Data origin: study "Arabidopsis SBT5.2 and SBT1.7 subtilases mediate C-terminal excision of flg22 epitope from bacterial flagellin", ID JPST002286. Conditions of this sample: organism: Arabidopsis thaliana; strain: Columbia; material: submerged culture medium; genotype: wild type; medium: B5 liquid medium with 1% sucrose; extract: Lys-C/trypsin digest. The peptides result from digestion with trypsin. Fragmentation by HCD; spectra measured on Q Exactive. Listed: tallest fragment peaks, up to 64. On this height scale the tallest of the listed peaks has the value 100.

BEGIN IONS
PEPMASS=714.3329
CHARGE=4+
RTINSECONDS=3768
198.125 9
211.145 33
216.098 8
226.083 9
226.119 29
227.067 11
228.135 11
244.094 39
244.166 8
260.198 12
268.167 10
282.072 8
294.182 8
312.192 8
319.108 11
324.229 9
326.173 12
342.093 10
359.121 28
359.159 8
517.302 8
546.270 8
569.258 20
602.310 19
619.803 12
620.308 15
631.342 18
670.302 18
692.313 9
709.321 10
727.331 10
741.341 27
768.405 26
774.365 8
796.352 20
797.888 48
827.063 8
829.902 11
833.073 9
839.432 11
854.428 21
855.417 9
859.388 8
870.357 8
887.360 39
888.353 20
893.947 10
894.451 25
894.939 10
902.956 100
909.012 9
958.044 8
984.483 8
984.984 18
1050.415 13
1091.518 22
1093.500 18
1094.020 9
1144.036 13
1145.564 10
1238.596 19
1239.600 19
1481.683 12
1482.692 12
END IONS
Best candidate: DQDPLTGC[Carbamidomethyl]YPLLNEFGEHHNEQLK
Conf.: 0.99
PTMs: carbamidomethylation on C8; Molecular formula: C124H184N34O42S; Share of listed intensity explained: 75%; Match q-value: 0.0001; Order taken from the database: D1-Q2, P4-L5, N13-E14, G16-H18, E21-Q22, L23-K24
Marked peaks:
260.20 → y2
517.30 → y4
631.34 → y5
768.41 → y6
1091.52 → y9
546.27 → y9(2+)
1238.60 → y10
619.80 → y10(2+)
1481.68 → y12
741.34 → y12(2+)
797.89 → y13(2+)
854.43 → y14(2+)
902.96 → y15(2+)
602.31 → y15(3+)
984.48 → y16(2+)
244.09 → b2
359.12 → b3
569.26 → b5
670.30 → b6
727.33 → b7
887.36 → b8
1050.42 → b9
893.95 → y15-18(2+)
894.45 → y15-17(2+)
1239.60 → y21-18(2+)
226.08 → b2-18
227.07 → b2-17
342.09 → b3-17
709.32 → b7-18
216.10 → a2
211.15 → int(PL)
228.14 → int(LN)
294.18 → int(PLT-18)
312.19 → int(PLT)
319.11 → int(TGC[Carbamidomethyl])
324.23 → int(PLL)
326.17 → int(DPL)
692.31 → int(PLTGC[Carbamidomethyl]Y)
620.31 → y10(2+) 13C
984.98 → y16(2+) 13C
1482.69 → y12 13C